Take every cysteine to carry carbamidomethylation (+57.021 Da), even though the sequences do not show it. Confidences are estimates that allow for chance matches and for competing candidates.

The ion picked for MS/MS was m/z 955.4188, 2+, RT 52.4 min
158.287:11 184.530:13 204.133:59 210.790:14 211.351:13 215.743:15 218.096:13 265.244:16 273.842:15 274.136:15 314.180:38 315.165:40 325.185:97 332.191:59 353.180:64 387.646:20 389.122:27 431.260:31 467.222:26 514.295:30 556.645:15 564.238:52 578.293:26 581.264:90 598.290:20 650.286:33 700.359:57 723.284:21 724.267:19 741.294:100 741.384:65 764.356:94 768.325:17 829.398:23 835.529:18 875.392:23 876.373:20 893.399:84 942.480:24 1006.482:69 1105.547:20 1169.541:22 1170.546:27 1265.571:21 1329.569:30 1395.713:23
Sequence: (pyro)-EAGINNCYLEGEM(ox)VQGK
Confidence in the match: leaning
Runners-up: none
Observed mass: 1908.823 Da
Peak assignments:
- y2, 204.133
- y3, 332.191
- y4, 431.260
- y5, 578.293
- y7, 764.356
- y8, 893.399
- y9, 1006.482
- y10, 1169.541
- y11, 1329.569
- b4, 353.180
- b5, 467.222
- b6, 581.264
- b7, 741.294
- y3-H2O, 314.180
- y3-NH3, 315.165
- y5-CH4SO, 514.295
- y7-CH4SO, 700.359
- y8-CH4SO, 829.398
- y8-H2O, 875.392
- y8-NH3, 876.373
- y9-CH4SO, 942.480
- y10-CH4SO, 1105.547
- y11-CH4SO, 1265.571
- b6-NH3, 564.238
- b7-H2O, 723.284
- b7-NH3, 724.267
- a4, 325.185
- int. NNC, 389.122
- y10+i, 1170.546

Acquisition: Digestion was done with trypsin. Measured on Orbitrap Fusion Lumos (HCD).